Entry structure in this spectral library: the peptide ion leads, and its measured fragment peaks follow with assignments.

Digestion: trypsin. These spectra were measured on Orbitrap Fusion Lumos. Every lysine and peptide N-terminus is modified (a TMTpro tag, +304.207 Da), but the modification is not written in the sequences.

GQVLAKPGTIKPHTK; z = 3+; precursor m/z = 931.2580
m/z 142.934 intensidad 75
m/z 144.651 intensidad 74
m/z 226.824 intensidad 1000
m/z 248.732 intensidad 71
m/z 305.215 intensidad 109 whole tag
m/z 388.288 intensidad 86
m/z 451.321 intensidad 119 y1
m/z 476.953 intensidad 71
m/z 490.293 intensidad 104 b2
m/z 552.368 intensidad 188 y2
m/z 589.361 intensidad 91 b3
m/z 603.398 intensidad 202 b6++
m/z 702.448 intensidad 101 b4
m/z 703.449 intensidad 126
m/z 745.257 intensidad 99
m/z 773.482 intensidad 136 b5
m/z 786.480 intensidad 282 y4
m/z 793.998 intensidad 103 y9++
m/z 794.502 intensidad 121 y9++ M+1
m/z 925.924 intensidad 87
m/z 950.868 intensidad 69
m/z 1004.148 intensidad 173
m/z 1102.738 intensidad 84
m/z 1152.751 intensidad 72
m/z 1171.739 intensidad 96
m/z 1205.796 intensidad 149 b6
m/z 1280.793 intensidad 84
m/z 1307.820 intensidad 85
m/z 1308.313 intensidad 160
m/z 1316.321 intensidad 320
m/z 1316.820 intensidad 747
m/z 1319.323 intensidad 383
m/z 1426.860 intensidad 96
m/z 1543.156 intensidad 78
m/z 1586.999 intensidad 99 y9
m/z 1587.984 intensidad 147
m/z 1857.353 intensidad 81
m/z 2177.101 intensidad 89
m/z 2340.034 intensidad 99
m/z 2470.485 intensidad 98
How sure: high

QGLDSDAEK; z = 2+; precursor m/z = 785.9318
m/z 226.826 intensidad 903
m/z 230.170 intensidad 329
m/z 233.180 intensidad 149
m/z 305.214 intensidad 223 whole tag
m/z 433.271 intensidad 335 b1
m/z 451.321 intensidad 453 y1
m/z 476.973 intensidad 100
m/z 490.296 intensidad 104 b2
m/z 548.373 intensidad 156
m/z 609.388 intensidad 413
m/z 650.395 intensidad 128
m/z 651.400 intensidad 337 y3
m/z 663.322 intensidad 170
m/z 664.312 intensidad 496
m/z 691.398 intensidad 110
m/z 717.402 intensidad 115
m/z 718.404 intensidad 423 b4
m/z 719.389 intensidad 177
m/z 766.424 intensidad 125 y4
m/z 776.923 intensidad 257 precursor-H2O++
m/z 805.440 intensidad 127 b5
m/z 853.461 intensidad 386 y5
m/z 906.557 intensidad 353
m/z 920.464 intensidad 307 b6
m/z 991.505 intensidad 130 b7
m/z 1081.558 intensidad 102 y7
m/z 1119.540 intensidad 133
m/z 1120.545 intensidad 202 b8
m/z 1137.571 intensidad 126
m/z 1138.583 intensidad 306 y8
m/z 1156.028 intensidad 111
m/z 1338.679 intensidad 132
m/z 1341.706 intensidad 145
m/z 1392.703 intensidad 172
m/z 1395.715 intensidad 112
m/z 1408.727 intensidad 464
m/z 1409.725 intensidad 1000
m/z 1412.727 intensidad 443
m/z 1413.728 intensidad 842
m/z 1415.732 intensidad 673
How sure: high

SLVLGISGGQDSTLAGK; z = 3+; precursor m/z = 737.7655
m/z 186.087 intensidad 42 int GQ
m/z 226.827 intensidad 85
m/z 244.092 intensidad 45 int QD
m/z 301.114 intensidad 46 int GQD
m/z 305.214 intensidad 40 whole tag
m/z 330.140 intensidad 94 int SGGQ
m/z 358.135 intensidad 92 int GGQD
m/z 359.245 intensidad 45
m/z 387.756 intensidad 130
m/z 392.246 intensidad 76 b1
m/z 410.130 intensidad 41
m/z 428.139 intensidad 55
m/z 444.297 intensidad 92
m/z 445.167 intensidad 216
m/z 451.320 intensidad 182 y1
m/z 487.813 intensidad 85
m/z 505.330 intensidad 213 b2
m/z 507.335 intensidad 45
m/z 508.341 intensidad 1000 y2
m/z 576.404 intensidad 47 a3
m/z 578.375 intensidad 50
m/z 579.378 intensidad 933 y3
m/z 604.399 intensidad 597 b3
m/z 657.371 intensidad 38
m/z 666.377 intensidad 40
m/z 692.462 intensidad 303 y4
m/z 717.482 intensidad 484 b4
m/z 773.501 intensidad 39
m/z 774.504 intensidad 859 b5
m/z 793.510 intensidad 125 y5
m/z 859.592 intensidad 107 a6
m/z 880.541 intensidad 86 y6
m/z 887.587 intensidad 695 b6
m/z 956.604 intensidad 47 b7-H2O
m/z 974.619 intensidad 266 b7
m/z 995.569 intensidad 65 y7
m/z 1013.631 intensidad 48 b8-H2O
m/z 1031.640 intensidad 96 b8
m/z 1088.663 intensidad 115 b9
m/z 1331.748 intensidad 45 b11
How sure: high

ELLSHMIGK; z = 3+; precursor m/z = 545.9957
m/z 110.071 intensidad 569 Imm-H
m/z 226.811 intensidad 269
m/z 226.827 intensidad 1000
m/z 230.169 intensidad 211
m/z 305.214 intensidad 451 whole tag
m/z 323.225 intensidad 510
m/z 388.287 intensidad 185
m/z 390.302 intensidad 141
m/z 418.299 intensidad 754
m/z 433.276 intensidad 323
m/z 434.256 intensidad 151 b1
m/z 442.761 intensidad 138 b5++
m/z 449.314 intensidad 265
m/z 451.319 intensidad 502 y1
m/z 461.304 intensidad 770
m/z 489.336 intensidad 189
m/z 490.325 intensidad 150
m/z 490.826 intensidad 167
m/z 508.343 intensidad 344 y2
m/z 518.362 intensidad 436
m/z 537.346 intensidad 659
m/z 579.378 intensidad 153
m/z 621.426 intensidad 297 y3
m/z 626.899 intensidad 133
m/z 635.407 intensidad 151
m/z 652.397 intensidad 267
m/z 660.422 intensidad 131 b3
m/z 663.382 intensidad 172
m/z 677.345 intensidad 339
m/z 729.446 intensidad 179 b4-H2O
m/z 747.462 intensidad 269 b4
m/z 752.467 intensidad 154 y4
m/z 765.481 intensidad 216
m/z 912.548 intensidad 432
m/z 913.539 intensidad 233
m/z 916.554 intensidad 202
m/z 930.553 intensidad 519
m/z 934.569 intensidad 155
m/z 936.573 intensidad 178
m/z 962.474 intensidad 162
How sure: high